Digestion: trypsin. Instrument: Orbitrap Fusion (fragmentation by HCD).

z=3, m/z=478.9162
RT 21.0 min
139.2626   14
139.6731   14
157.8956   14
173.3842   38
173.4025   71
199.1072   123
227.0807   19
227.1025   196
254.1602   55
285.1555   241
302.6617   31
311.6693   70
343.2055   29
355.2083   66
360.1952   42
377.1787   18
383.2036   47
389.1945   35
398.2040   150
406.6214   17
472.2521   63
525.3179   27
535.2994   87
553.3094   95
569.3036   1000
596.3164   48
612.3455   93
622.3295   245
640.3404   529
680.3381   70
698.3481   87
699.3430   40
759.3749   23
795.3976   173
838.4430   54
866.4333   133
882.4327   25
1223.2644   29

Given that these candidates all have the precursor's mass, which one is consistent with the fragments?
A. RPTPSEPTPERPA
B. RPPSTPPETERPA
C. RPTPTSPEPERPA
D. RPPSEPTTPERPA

Answer: C
Ion matches (b and y): 8 for A, 3 for B, 13 for C and 7 for D.

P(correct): 0.99
Peak labels:
343.2055 → y3
472.2521 → y4
569.3036 → y5
285.1555 → y5++
698.3481 → y6
795.3976 → y7
398.2040 → y7++
882.4327 → y8
254.1602 → b2
355.2083 → b3
553.3094 → b5
640.3404 → b6
866.4333 → b8
680.3381 → y6-H2O
389.1945 → y7-H2O++
535.2994 → b5-H2O
622.3295 → b6-H2O
311.6693 → b6-H2O++
360.1952 → b7-H2O++
525.3179 → a5
612.3455 → a6
838.4430 → a8
199.1072 → int. PT
227.1025 → int. PE
383.2036 → int. PER